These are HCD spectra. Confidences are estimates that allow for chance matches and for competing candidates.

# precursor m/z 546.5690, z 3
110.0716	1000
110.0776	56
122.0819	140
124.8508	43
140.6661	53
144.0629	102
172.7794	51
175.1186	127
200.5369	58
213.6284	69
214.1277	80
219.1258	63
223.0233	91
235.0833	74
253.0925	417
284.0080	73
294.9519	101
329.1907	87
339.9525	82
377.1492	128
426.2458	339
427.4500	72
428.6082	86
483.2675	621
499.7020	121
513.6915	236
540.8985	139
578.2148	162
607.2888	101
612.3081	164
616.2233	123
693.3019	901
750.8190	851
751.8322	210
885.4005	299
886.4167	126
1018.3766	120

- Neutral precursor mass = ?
  In daltons, 1636.685, from (m/z − 1.00728) × 3.

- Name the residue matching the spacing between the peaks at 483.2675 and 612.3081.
  Measured gap 129.0406 versus residue mass 129.0426: a match to glutamate (E).

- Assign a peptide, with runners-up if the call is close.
  HDGDRGDSGEEGPPGR
P(correct): 99%
Close rivals: none

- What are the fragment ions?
  110.0716  immonium H
693.3019  y14 2+
750.8190  y15 2+
483.2675  y5
253.0925  b2
426.2458  y4
885.4005  y9
513.6915  b10 2+
612.3081  y6
578.2148  b11 2+
540.8985  parent-NH3 3+
377.1492  b7 2+
175.1186  y1
607.2888  y12 2+
329.1907  y3
214.1277  y2-H2O
235.0833  b2-H2O
213.6284  y4 2+

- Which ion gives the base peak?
  It is immonium H at m/z 110.0716: the immonium ion of histidine.

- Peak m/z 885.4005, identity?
  You are looking at y9 at m/z 885.4005, which corresponds to the last 9 residues (SGEEGPPGR), charge 1+.

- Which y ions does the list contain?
  y1, y3, y4, y5, y6, y9, y12, y14 and y15.